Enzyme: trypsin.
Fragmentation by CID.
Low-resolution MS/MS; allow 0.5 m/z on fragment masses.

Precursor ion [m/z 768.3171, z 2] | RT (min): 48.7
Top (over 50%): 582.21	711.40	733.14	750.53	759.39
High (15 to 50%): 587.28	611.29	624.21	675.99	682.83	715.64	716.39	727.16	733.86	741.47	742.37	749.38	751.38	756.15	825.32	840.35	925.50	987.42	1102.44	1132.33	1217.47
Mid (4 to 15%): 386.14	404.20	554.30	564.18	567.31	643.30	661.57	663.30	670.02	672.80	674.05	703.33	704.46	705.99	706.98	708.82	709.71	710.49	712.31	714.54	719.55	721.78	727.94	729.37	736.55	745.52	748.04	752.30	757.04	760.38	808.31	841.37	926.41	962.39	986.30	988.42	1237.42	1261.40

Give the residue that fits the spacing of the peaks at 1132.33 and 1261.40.
Difference 129.07, in line with glutamate (E) (residue mass 129.04).

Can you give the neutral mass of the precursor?
1534.620 Da = 2 × (m/z − 1.00728).

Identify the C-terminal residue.
Lysine (K).

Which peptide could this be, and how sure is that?
GNFDDFESGYEQK
Probability correct: 99%
Could also be: none found

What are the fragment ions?
404.20 [y3]; 567.31 [y4]; 624.21 [y5]; 711.40 [y6]; 840.35 [y7]; 987.42 [y8]; 1102.44 [y9]; 1217.47 [y10]; 682.83 [y11^2]; 825.32 [b7]; 1132.33 [b10]; 1261.40 [b11]; 386.14 [y3-H2O]; 808.31 [b7-NH3]; 759.39 [precursor-H2O^2]; 712.31 [y6 iso1]; 841.37 [y7 iso1]; 988.42 [y8 iso1]

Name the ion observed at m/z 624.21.
The peak at m/z 624.21 is assigned to y5, which represents the last 5 residues (GYEQK), charge 1+.